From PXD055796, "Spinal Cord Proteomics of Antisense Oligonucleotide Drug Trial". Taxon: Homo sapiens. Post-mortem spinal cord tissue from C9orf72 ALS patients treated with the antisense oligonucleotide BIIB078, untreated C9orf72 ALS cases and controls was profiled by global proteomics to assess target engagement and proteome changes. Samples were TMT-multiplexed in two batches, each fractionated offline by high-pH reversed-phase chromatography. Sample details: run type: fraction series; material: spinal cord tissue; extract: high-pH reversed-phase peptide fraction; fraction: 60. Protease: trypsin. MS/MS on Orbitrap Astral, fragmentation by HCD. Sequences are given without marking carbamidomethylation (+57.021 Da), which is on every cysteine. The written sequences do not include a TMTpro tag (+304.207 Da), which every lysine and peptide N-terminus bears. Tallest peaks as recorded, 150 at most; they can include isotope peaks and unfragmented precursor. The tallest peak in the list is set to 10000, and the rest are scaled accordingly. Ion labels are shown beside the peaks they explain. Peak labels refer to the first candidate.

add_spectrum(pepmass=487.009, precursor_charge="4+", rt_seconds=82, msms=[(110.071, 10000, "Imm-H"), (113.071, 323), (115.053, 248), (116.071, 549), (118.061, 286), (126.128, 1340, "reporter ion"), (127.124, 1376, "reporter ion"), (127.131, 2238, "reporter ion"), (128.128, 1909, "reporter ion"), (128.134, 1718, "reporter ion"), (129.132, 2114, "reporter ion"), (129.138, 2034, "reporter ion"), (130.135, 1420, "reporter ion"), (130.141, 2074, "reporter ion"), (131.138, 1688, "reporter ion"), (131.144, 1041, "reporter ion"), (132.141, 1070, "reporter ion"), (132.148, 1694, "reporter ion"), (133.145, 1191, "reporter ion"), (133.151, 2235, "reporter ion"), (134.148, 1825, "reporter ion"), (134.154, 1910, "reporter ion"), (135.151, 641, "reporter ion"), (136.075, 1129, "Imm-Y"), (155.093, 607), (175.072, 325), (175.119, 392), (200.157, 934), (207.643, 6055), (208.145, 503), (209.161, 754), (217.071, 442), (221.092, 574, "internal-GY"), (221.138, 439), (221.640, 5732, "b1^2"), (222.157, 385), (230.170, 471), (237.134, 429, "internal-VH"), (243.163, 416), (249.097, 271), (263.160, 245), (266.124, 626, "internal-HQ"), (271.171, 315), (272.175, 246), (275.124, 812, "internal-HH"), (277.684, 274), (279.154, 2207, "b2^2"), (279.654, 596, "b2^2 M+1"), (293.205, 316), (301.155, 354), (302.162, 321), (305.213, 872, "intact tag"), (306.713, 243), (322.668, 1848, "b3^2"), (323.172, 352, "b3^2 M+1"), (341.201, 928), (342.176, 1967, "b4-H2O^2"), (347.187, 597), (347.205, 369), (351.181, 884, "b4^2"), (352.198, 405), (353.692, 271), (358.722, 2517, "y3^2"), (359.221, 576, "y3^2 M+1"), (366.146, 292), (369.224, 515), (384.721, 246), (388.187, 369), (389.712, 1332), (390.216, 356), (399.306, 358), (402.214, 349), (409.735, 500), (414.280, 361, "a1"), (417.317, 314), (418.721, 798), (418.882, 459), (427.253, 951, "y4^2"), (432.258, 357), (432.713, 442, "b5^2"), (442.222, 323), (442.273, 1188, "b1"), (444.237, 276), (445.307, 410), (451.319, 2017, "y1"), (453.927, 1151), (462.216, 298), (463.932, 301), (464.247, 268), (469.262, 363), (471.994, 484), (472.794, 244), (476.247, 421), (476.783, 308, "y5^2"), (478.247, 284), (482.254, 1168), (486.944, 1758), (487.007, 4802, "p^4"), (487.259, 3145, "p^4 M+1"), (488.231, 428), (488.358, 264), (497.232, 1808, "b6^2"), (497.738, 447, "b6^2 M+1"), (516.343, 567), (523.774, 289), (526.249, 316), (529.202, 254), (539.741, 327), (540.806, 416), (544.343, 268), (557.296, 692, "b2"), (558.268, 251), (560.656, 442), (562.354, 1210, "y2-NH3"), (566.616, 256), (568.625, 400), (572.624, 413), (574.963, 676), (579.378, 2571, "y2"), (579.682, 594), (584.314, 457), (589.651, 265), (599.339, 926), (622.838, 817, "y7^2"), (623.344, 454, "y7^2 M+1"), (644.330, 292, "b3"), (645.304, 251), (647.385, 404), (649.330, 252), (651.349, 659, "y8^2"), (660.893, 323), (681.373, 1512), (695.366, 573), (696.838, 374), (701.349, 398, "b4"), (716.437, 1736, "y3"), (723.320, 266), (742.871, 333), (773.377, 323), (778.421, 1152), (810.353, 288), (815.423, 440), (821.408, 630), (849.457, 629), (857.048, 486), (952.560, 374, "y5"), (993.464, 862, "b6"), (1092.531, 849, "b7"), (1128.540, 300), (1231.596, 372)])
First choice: HDSGYEVHHQK [99%]
Mods: only the fixed ones | Chemical formula: C73[13C]14H131N21[15N]4O25 | Calculated monoisotopic mass: 1944.0099 Da | Explained intensity: 64% | Species: Homo sapiens | Observed mass: 1944.007 Da